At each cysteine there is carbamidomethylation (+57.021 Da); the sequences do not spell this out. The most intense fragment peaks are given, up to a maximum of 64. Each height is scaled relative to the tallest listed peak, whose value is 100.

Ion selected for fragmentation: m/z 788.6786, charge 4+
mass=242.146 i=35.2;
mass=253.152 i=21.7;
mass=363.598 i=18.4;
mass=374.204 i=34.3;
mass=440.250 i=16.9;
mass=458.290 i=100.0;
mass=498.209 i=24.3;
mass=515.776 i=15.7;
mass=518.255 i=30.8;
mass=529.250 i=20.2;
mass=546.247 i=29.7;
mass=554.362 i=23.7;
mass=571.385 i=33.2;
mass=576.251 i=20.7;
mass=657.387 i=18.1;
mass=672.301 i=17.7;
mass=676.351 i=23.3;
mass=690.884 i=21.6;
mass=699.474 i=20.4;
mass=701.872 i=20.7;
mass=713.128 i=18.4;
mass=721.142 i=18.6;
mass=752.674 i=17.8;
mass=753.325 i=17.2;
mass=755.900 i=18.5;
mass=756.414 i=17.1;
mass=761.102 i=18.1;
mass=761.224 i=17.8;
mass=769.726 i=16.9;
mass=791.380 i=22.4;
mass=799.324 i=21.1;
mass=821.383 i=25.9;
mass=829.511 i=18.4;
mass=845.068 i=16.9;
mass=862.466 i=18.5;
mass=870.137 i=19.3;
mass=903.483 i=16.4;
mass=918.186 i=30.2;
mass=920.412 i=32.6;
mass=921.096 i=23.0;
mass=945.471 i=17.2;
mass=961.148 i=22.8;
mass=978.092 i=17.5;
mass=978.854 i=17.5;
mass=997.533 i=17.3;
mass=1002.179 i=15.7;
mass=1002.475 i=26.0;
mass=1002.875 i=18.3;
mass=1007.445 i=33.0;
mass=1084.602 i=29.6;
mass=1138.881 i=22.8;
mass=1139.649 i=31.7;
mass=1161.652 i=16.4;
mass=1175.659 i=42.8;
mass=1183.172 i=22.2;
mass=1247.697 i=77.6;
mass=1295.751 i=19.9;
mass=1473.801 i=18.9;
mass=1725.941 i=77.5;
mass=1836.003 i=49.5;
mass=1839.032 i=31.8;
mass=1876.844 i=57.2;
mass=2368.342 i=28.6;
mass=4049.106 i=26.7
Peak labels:
458.290	y4
518.255	a7
546.247	b7
554.362	y5-NH3
571.385	y5
657.387	y12++
699.474	y6
862.466	y15++
1139.649	y20++
1183.172	y21++
1295.751	y12-H2O
1473.801	y13
Assignment: LSGSGSGLQSLTNILHLCSPLTSEKIPTLK, probability 90%
PTMs: only the fixed ones
Elemental formula: C137H235N37O45S
Explained intensity: 22%
Bond coverage: 9 of 29
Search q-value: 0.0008
Protein: Lysosomal Pro-X carboxypeptidase (Prcp, Q7TMR0)
Location: 245-274
Taxon: Mus musculus
Precursor neutral mass: 3150.685 Da

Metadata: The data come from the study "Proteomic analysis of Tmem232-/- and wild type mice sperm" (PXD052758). Species: Mus musculus. Recorded for this sample: material: sperm from caudal epididymis; time: 8 weeks old; multiplexed genotypes: Tmem232 knockout and wild type. The protease used was trypsin. Note that the instrument was timsTOF Pro. Processing: isotope clusters collapsed and converted to charge 1; other peaks left as measured.